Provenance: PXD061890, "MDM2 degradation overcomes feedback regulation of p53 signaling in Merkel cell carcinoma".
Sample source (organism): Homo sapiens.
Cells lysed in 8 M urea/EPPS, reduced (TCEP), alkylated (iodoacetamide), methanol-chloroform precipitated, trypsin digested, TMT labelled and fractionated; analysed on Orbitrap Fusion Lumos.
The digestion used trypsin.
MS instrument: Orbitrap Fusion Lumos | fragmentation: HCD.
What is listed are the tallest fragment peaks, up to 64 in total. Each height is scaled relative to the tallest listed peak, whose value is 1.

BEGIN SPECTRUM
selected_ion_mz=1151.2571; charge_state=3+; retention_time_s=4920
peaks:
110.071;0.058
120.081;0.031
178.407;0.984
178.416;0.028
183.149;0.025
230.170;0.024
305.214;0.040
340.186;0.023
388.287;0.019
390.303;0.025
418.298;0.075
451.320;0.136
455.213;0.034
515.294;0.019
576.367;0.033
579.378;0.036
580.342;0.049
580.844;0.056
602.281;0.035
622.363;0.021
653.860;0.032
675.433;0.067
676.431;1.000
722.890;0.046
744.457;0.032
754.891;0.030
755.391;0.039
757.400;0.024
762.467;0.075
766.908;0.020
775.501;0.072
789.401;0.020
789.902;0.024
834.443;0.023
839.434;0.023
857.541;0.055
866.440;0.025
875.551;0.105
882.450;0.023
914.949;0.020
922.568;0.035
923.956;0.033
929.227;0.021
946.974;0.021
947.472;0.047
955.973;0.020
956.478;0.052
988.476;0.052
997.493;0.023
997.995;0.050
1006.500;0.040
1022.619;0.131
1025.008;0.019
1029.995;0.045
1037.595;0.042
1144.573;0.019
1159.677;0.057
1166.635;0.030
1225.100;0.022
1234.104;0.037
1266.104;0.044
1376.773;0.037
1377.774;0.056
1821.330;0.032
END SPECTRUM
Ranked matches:
* [+304.2071]-IGTVSIFHM[+15.9949]SDSYSETPLEDFVPQK[+304.2071] (99%)
Modified residues: a TMTpro tag on the N-terminus, oxidation on M9 and a TMTpro tag on K25 | Molecular formula: C143[13C]14H241N31[15N]4O49S | Calculated mass: 3450.7514 Da | Share of listed intensity explained: 57% | Organism: Homo sapiens | Neutral mass: 3450.749 Da | Order not fixed by the main ion series: G2-T3, S10-D11, S12-T16, P17-L18
Ion assignments: immonium H (110.071), immonium F (120.081), whole tag (305.214), PLE internal (340.186), a(1) (390.303), b(1) (418.298), y(1) (451.320), PLED internal (455.213), b(3) (576.367), y(2) (579.378), b(8)(2+) (580.342), b(8)(2+) iso1 (580.844), PLEDF internal (602.281), b(9)(2+) (653.860), b(4) (675.433), y(3) (676.431), b(5)-H2O (744.457), b(11)(2+) (754.891), b(11)(2+) iso1 (755.391), b(5) (762.467), y(4) (775.501), b(12)-H2O(2+) (789.401), b(12)-H2O(2+) iso1 (789.902), b(6)-H2O (857.541), b(6) (875.551), y(5) (922.568), b(7) (1022.619), y(6) (1037.595), b(8) (1159.677), y(7) (1166.635), y(9) (1376.773), y(9) iso1 (1377.774)